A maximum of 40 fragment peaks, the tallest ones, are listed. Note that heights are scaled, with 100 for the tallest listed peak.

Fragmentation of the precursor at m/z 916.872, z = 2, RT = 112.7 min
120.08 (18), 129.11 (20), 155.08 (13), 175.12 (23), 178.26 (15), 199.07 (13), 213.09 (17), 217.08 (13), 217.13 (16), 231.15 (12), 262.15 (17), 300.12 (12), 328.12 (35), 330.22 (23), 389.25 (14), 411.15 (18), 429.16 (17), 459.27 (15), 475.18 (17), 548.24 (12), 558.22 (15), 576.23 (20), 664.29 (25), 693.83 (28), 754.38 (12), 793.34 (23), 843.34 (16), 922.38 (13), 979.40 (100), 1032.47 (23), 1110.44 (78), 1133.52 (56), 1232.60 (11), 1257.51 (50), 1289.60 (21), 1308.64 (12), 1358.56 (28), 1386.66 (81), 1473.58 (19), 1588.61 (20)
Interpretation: FPDDTFMGEESGEESR
ID confidence: 0.99
Formula: C76H109N19O32S
Calculated monoisotopic mass: 1831.7207 Da
Matched intensity: 61%
Cleavages seen: 12 of 15
From protein: Inositol-1-monophosphatase (RHE_PB00133, Q2K262)
Residues: 70-85
Ion assignments:
ion	m/z
y1	175.12
y2	262.15
y6	664.29
y7	793.34
y8	922.38
y9	979.40
y10	1110.44
y11	1257.51
y12	1358.56
y13	1473.58
y14	1588.61
y15++	843.34
b4	475.18
b5	576.23
b5-H2O	558.22
a2	217.13
a5	548.24
int(DT-H2O)	199.07
int(PD)	213.09
int(DT)	217.08
int(PDD)	328.12
int(PDDT)	429.16
Imm-F	120.08

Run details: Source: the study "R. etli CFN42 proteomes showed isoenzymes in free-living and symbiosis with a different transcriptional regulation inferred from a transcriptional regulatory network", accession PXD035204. The specimen is from Rhizobium etli CFN 42. Sample conditions: strain: CFN42; material: bacteroids from root nodules; setting: symbiosis with Phaseolus vulgaris; time: 18 days post-inoculation. Peptides were generated by digestion with trypsin. Fragmentation: HCD; instrument: LTQ.